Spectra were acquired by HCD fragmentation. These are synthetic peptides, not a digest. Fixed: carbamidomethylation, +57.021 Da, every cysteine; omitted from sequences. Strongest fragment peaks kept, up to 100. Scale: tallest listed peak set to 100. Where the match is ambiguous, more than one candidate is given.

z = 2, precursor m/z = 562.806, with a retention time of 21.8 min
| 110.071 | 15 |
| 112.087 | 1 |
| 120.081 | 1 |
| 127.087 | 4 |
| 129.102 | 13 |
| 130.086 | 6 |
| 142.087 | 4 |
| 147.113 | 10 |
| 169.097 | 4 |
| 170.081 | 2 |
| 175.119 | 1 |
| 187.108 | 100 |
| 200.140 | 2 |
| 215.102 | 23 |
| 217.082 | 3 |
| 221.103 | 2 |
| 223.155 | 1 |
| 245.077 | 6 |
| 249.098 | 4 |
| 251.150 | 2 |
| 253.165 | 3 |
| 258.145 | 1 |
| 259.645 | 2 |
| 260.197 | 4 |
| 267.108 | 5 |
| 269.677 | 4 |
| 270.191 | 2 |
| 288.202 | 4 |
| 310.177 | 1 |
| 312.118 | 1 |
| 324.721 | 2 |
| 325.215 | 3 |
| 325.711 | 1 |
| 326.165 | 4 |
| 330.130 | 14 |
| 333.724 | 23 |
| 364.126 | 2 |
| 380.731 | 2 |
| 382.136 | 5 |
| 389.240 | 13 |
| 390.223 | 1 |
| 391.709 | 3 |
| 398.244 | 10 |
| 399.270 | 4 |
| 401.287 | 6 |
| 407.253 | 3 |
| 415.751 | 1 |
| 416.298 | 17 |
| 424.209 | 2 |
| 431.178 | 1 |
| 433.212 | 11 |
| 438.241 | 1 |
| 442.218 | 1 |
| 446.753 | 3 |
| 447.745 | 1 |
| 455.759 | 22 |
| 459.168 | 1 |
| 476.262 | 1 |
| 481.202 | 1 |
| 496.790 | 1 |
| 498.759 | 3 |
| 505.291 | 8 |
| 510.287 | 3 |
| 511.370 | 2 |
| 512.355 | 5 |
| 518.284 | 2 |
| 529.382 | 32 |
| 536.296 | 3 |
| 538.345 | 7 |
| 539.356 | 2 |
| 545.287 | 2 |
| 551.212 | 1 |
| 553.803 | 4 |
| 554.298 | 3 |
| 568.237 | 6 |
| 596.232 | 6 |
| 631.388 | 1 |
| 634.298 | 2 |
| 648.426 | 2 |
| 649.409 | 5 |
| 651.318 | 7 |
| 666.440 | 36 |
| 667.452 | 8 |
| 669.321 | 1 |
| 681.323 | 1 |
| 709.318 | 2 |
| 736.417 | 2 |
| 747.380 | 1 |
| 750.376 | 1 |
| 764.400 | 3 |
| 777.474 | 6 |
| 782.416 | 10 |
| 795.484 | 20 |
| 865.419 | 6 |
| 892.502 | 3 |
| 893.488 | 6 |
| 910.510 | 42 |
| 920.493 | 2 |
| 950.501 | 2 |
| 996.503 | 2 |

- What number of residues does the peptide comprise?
  The peptide has 9 residues.

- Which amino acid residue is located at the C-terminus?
  It is lysine (K).

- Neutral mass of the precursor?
  1123.597 Da, which is the difference m/z − 1.00728 multiplied by 2.

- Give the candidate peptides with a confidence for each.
  DVDEHLRIK
Confidence: near certain, 99%

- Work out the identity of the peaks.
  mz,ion
110.071,immonium H
112.087,immonium R-NH3
129.102,y1-H2O
130.086,y1-NH3
147.113,y1
187.108,a2
215.102,b2
217.082,int DE-CO
223.155,int HL-CO
245.077,int DE
249.098,int EH-H2O
251.150,int HL
260.197,y2
267.108,int EH
270.191,int LR
312.118,b3-H2O
330.130,b3
333.724,y5 2+
364.126,int DEH-H2O
382.136,int DEH
389.240,y6-H2O 2+
398.244,y6 2+
399.270,y3-NH3
407.253,int HLR
416.298,y3
424.209,b7-H2O 2+
431.178,a4
433.212,b7 2+
446.753,y7-H2O 2+
455.759,y7 2+
459.168,b4
481.202,int VDEH
505.291,y8 2+
511.370,y4-H2O
512.355,y4-NH3
529.382,y4
536.296,int EHLR
553.803,precursor-H2O 2+
554.298,precursor-NH3 2+
568.237,a5
596.232,b5
649.409,y5-NH3
666.440,y5
681.323,a6
709.318,b6
777.474,y6-H2O
795.484,y6
865.419,b7
892.502,y7-H2O
893.488,y7-NH3
910.510,y7

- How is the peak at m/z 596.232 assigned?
  At m/z 596.232 the ion is b5, which denotes the first 5 residues (DVDEH), charge 1+.

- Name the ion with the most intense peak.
  m/z 187.108, ion a2, the first 2 residues (DV), charge 1+, minus CO.